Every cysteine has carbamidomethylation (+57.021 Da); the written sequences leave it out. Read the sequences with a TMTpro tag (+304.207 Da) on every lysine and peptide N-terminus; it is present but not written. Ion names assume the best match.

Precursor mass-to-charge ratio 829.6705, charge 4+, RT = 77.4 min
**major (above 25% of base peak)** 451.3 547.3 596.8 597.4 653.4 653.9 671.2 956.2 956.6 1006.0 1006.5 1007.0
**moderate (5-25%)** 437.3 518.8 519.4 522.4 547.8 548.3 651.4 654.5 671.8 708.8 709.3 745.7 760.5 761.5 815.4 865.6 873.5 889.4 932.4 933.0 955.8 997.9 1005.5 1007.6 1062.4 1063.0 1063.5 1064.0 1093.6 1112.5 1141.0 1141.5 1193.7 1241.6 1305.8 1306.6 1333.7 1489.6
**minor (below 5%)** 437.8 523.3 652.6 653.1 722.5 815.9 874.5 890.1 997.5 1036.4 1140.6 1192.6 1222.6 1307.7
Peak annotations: 451.3 y1 +K; 522.4 y2 +A; 651.4 y3 +E; 722.5 y4 +A; 519.4 y7++ +SDL; 1006.0 y15++; 671.2 y15+++; 708.8 y16+++ +I; 1112.5 y17++ +V; 1141.0 y18++ +G; 760.5 b5; 873.5 b6 +L; 437.3 b6++; 518.8 b7++ +Y; 1093.6 b8 +G; 547.3 b8++; 1192.6 b9 +V; 596.8 b9++; 1305.8 b10 +I; 653.4 b10++; 1062.4 y16++ or b17-H2O++; 523.3 y2 M+1; 761.5 b5 M+1; 874.5 b6 M+1; 1306.6 b10 M+1
Shortlist:
- SPDVGLYGVIPECGETYHSDLAEAK 99%
Molecular formula: C134[13C]14H229N31[15N]4O48S
Mass error: -2.9 ppm
Bond coverage: 11 of 24
Protein match: Ras GTPase-activating-like protein IQGAP1 (IQGAP1, P46940)
Protein positions: 648-672
Stretches of unproven order: S1-G5, P11-H18, S19-L21

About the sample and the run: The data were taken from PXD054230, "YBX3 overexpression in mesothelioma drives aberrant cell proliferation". Sample species: Homo sapiens. Sample details: material: cultured cells; mixed conditions: mesothelioma patient-derived cell lines 7T, 8T, 13T and healthy primary control cells. The proteins underwent trypsin digestion. Mass spectrometer Orbitrap Fusion Lumos, fragmentation CID. Fragment masses are of low resolution, good to about 0.5 m/z.